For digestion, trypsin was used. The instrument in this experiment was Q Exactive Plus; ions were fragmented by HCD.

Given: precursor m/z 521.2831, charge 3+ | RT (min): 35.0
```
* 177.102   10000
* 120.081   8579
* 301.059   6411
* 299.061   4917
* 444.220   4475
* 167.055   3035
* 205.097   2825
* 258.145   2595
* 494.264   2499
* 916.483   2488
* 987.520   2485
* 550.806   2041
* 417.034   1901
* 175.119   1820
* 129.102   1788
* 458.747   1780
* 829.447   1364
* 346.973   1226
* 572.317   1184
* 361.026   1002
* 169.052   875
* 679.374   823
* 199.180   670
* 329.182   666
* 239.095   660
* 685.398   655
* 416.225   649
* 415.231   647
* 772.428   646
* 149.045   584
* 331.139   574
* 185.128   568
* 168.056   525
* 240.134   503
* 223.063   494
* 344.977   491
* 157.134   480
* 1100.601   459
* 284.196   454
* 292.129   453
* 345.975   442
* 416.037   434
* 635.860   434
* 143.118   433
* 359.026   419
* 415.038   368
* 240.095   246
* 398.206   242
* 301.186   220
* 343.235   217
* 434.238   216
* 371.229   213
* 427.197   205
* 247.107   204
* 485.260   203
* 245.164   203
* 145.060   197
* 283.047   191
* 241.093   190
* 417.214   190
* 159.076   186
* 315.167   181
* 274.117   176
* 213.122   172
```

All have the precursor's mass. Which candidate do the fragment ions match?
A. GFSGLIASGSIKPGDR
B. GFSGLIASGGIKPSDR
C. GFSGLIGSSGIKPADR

Answer A: GFSGLIASGSIKPGDR.

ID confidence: 99%
Peak identities:
175.119,y1
444.220,y4
572.317,y5
685.398,y6
772.428,y7
829.447,y8
415.231,y8(2+)
916.483,y9
458.747,y9(2+)
987.520,y10
494.264,y10(2+)
1100.601,y11
550.806,y11(2+)
635.860,y13(2+)
679.374,y14(2+)
205.097,b2
292.129,b3
427.197,y4-NH3
485.260,y10-H2O(2+)
274.117,b3-H2O
331.139,b4-H2O
177.102,a2
145.060,int SG
157.134,int IA-CO
159.076,int AS
185.128,int IA
240.134,int SGL-H2O
258.145,int SGL
284.196,int GLI
329.182,int IASG
371.229,int SGLI
398.206,int KPGD
120.081,imm. F